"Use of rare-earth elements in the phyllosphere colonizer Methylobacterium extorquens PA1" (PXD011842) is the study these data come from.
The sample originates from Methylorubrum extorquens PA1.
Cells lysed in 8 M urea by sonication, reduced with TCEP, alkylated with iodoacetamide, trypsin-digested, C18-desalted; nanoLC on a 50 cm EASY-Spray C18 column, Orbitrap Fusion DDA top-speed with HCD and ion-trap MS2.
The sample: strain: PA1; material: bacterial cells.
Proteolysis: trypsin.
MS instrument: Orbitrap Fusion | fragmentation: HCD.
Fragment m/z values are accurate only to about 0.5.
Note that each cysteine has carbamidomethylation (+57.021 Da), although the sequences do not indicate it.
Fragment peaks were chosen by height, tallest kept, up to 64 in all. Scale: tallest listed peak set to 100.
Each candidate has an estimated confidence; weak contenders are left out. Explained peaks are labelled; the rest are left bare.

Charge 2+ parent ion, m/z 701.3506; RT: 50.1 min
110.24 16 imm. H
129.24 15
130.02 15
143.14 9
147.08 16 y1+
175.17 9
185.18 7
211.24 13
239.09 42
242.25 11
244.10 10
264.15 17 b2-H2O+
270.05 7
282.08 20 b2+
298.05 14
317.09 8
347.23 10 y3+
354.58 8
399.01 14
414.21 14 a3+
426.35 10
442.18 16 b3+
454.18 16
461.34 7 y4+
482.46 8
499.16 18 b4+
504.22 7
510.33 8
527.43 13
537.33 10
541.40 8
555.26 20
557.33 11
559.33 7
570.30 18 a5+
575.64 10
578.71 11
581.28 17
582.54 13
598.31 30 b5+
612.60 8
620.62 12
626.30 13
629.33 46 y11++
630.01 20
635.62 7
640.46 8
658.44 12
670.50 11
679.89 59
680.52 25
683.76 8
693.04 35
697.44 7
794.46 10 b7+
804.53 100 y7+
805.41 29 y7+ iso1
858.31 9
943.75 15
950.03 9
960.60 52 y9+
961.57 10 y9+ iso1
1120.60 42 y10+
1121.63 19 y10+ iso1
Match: [+43.0058]-THCGVPVFNTVK
Match confidence: 90%
Mods: carbamylation on the N-terminus
Molecular formula: C61H96N18O18S
Theoretical neutral mass: 1400.6871 Da
Precursor mass error: -0.3 ppm
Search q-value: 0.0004
From protein: Succinate--CoA ligase [ADP-forming] subunit alpha (mtkB, A0A1S1P988)
Position in protein: 47-58